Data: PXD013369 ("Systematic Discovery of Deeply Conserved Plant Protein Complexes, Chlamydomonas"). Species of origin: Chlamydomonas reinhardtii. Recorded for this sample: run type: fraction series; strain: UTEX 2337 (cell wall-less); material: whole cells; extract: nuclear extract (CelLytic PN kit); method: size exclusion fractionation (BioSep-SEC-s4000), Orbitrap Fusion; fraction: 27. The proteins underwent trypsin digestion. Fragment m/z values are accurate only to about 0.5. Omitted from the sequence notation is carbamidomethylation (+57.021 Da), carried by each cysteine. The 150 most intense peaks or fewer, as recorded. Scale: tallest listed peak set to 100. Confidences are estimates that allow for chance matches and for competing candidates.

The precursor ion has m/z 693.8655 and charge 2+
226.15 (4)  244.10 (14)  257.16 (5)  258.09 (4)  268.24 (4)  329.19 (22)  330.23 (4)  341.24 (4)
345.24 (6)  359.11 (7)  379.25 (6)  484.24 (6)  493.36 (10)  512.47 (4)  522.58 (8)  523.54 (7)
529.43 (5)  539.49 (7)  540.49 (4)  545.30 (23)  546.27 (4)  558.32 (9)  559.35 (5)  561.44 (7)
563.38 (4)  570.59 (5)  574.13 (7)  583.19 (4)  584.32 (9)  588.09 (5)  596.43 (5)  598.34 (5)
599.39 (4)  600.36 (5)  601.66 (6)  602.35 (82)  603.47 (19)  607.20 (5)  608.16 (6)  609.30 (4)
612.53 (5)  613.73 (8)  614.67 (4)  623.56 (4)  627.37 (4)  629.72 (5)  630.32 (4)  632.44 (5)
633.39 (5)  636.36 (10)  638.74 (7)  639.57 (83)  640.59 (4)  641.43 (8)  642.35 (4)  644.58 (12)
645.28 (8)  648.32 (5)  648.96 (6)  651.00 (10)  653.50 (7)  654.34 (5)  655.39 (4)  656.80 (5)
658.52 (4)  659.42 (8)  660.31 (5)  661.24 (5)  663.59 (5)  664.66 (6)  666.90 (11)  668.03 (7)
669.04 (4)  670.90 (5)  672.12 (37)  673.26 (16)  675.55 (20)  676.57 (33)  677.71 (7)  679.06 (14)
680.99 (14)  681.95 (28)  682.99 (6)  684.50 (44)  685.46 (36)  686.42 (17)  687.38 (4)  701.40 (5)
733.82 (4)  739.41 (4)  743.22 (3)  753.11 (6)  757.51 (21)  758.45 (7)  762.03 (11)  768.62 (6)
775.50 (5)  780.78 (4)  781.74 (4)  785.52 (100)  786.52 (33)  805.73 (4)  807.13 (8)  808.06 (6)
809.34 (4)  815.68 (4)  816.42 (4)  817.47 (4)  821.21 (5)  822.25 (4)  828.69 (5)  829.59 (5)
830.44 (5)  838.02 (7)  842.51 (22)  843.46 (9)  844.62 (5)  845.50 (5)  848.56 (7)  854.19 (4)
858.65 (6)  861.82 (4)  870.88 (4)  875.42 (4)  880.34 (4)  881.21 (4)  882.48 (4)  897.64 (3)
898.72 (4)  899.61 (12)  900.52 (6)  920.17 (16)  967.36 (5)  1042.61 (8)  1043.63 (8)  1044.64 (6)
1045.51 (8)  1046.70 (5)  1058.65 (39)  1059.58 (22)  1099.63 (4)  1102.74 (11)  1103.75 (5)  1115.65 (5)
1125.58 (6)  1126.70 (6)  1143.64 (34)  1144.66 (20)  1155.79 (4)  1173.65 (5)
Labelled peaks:
244.10  y_2
345.24  y_3
602.35  y_5
701.40  y_6
848.56  y_7
1058.65  y_9
1173.65  y_10
329.19  b_3
686.42  b_6
785.52  b_7
882.48  b_8
1042.61  b_9
1143.64  b_10
584.32  y_5-H2O
1125.58  b_10-H2O
757.51  a_7
603.47  y_5 13C
687.38  b_6 13C
786.52  b_7 13C
1059.58  y_9 13C
1144.66  b_10 13C
Possible peptides:
  GRDPLFVPCTPK - 0.99
Chemical formula: C62H99N17O17S | Explained intensity: 32% | Bonds covered: 8 of 11 | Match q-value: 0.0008 | Order taken from the database: G1-R2, P4-L5, P11-K12